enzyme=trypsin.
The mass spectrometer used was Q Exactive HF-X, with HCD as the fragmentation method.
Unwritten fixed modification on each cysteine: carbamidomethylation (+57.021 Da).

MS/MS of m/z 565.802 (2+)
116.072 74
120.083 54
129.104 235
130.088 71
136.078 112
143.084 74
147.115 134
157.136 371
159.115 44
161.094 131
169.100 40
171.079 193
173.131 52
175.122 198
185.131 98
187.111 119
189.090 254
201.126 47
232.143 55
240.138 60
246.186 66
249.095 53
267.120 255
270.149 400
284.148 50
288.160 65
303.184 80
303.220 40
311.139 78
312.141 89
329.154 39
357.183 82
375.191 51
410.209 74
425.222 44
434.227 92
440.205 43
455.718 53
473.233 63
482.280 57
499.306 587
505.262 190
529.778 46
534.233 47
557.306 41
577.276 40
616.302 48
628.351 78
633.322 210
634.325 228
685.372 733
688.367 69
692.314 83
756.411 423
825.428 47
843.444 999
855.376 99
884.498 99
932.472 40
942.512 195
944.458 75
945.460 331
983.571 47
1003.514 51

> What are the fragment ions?
ion	m/z
y(1)+ +R	175.122
y(4)+ +PLN	499.306
y(5)+ +E	628.351
y(6)+ +G	685.372
y(7)+ +A	756.411
y(8)+ +S	843.444
y(9)+ +V	942.512
b(2)+ +ST	189.090
b(3)+ +V	288.160
b(4)+ +S	375.191
y(4)-NH3+	482.280
y(8)-H2O+	825.428
b(2)-H2O+	171.079
b(3)-H2O+	270.149
b(4)-H2O+	357.183
a(2)+	161.094
internal VS-CO	159.115
internal VS-H2O	169.100
internal TV-CO	173.131
internal VS	187.111
internal TV	201.126

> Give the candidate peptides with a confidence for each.
STVSAGEPLNR
Estimated probability: 99%

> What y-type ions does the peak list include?
y1, y4, y5, y6, y7, y8 and y9.

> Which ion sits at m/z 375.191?
m/z 375.191 is b(4)+: the first 4 residues (STVS), charge 1+.

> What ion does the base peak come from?
The peak at m/z 843.444 belongs to y(8)+, i.e. the last 8 residues (SAGEPLNR), charge 1+.

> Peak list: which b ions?
b2, b3 and b4.